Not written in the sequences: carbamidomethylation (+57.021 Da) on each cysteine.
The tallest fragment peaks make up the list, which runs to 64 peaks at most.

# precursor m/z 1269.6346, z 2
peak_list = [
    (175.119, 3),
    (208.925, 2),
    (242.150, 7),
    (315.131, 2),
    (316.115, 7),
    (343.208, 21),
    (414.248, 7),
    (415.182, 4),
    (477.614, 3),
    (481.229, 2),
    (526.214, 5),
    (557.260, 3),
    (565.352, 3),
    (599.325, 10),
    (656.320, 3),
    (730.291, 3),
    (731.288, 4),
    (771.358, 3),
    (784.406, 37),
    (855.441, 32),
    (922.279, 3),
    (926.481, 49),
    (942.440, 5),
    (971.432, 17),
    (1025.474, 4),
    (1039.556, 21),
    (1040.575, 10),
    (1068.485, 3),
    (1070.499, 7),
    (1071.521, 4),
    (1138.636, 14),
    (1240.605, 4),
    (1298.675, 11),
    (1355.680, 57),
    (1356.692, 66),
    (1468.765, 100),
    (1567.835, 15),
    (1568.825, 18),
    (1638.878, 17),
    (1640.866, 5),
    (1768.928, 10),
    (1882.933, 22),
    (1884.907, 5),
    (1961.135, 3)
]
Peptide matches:
- LQADEVDEAVLGCVLAAGQGQAPAR | 99%
Chemical formula: C106H176N32O38S
Calculated mass: 2537.2544 Da
Error: +0.1 ppm
Cleavages seen: 18 of 24
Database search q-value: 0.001
Peak annotations: 1468.77 y(15) | 1356.69 y(14) 13C | 1355.68 y(14) | 926.48 y(10) | 784.41 y(8) | 855.44 y(9) | 1882.93 y(19) | 343.21 y(3) | 1039.56 y(11) | 1638.88 y(17) | 971.43 b(9) | 1567.84 y(16) | 1138.64 y(12) | 1298.68 y(13) | 599.33 y(6) | 242.15 b(2) | 414.25 y(4) | 316.12 int(ADE) | 1070.50 b(10) | 415.18 int(ADEV) | 1240.61 b(12) | 771.36 b(7) | 557.26 b(5) | 175.12 y(1) | 656.32 b(6) | 315.13 int(QAD)

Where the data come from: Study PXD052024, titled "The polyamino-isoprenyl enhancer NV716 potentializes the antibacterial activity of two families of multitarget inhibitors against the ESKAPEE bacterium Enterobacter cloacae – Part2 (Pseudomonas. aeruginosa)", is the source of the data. Organism: Pseudomonas aeruginosa BWHPSA046. The sample: strain: PAO1; material: total cell lysate; extract: streptavidin enrichment of desthiobiotin-clicked proteins. The protease used was trypsin. MS instrument: Q Exactive Plus. Multiply charged fragments may be listed at their singly charged m/z, since the data were charge-deconvoluted.